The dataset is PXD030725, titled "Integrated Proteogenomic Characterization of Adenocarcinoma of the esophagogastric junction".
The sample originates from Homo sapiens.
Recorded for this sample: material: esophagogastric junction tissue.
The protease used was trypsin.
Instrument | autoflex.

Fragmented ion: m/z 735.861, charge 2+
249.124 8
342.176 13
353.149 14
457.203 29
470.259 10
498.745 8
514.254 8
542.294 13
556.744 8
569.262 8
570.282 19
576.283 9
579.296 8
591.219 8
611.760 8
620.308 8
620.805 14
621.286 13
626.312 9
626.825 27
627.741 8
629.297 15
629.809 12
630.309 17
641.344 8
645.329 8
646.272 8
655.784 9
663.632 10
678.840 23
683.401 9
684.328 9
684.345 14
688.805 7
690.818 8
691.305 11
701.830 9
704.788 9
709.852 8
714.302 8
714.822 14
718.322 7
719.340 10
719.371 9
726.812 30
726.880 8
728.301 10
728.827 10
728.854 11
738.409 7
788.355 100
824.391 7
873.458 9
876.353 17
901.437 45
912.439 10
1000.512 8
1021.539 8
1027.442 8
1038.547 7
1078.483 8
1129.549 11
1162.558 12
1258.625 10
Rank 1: NVQDLLPDHEYK
Conf.: 0.99
Modified residues: none | Theoretical neutral mass: 1469.7151 Da | Cleavages seen: 7 of 11 | From protein: Myosin light chain kinase, smooth muscle (MYLK, Q15746) | Protein's organism: Homo sapiens | Measured neutral mass: 1469.707 Da | Peptide ends: one end was not made by the enzyme
Fragment matches: y4 = 576.283; y5 = 691.305; y6 = 788.355; y7 = 901.437; y9 = 1129.549; y11^2+ = 678.840; b3 = 342.176; b4 = 457.203; b5 = 570.282; y10-18^2+ = 620.308; a5 = 542.294; internal QDLL = 470.259